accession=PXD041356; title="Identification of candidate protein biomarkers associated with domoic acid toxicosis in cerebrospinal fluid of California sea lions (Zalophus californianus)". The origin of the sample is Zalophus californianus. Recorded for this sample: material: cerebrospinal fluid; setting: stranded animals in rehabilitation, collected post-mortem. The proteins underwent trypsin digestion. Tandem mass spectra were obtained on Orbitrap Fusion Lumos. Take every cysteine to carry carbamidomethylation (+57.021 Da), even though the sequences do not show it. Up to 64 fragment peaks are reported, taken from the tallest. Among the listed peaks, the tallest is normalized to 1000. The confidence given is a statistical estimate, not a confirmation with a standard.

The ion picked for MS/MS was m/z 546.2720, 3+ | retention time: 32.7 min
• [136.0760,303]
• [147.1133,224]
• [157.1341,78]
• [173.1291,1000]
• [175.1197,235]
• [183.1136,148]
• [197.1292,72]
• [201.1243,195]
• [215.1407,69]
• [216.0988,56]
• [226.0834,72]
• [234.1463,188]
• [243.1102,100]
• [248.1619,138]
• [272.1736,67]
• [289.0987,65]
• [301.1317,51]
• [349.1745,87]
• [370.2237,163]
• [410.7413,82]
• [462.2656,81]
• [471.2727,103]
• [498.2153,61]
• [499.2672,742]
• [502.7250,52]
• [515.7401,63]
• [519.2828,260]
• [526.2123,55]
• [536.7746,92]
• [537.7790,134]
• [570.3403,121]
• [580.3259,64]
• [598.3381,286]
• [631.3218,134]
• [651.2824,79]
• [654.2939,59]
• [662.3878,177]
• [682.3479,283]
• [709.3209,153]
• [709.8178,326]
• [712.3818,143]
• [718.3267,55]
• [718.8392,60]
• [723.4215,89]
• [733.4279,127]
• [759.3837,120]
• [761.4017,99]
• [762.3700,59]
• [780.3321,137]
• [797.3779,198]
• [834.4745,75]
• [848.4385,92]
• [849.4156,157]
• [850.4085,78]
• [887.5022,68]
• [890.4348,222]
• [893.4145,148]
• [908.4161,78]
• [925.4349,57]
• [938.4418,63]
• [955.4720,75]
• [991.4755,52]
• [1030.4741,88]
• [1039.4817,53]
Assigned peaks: 147.11 (y1 +K) | 234.15 (y2 +S) | 349.17 (y3 +D) | 462.27 (y4 +L) | 519.28 (y5 +G) | 682.35 (y6 +Y) | 797.38 (y7 +D) | 925.43 (y8 +Q) | 1039.48 (y9 +N) | 370.22 (b4) | 499.27 (b5 +E) | 598.34 (b6 +V) | 712.38 (b7 +N) | 955.47 (b9 +QD) | 908.42 (y8-NH3) | 580.33 (b6-H2O) | 938.44 (b9-NH3) | 471.27 (a5) | 570.34 (a6) | 136.08 (Y immonium)
Match: RAAAEVNQDYGLDSK, secure
Formula: C68H109N21O26
Matched intensity: 39%
Cleavages seen: 11 of 14
Protein: Fumarate hydratase, mitochondrial (FH, A0A6J2EDS9)
Position in protein: 99-113
Protein's organism: Zalophus californianus
Observed mass: 1635.794 Da
Order not fixed by the main ion series: R1-A4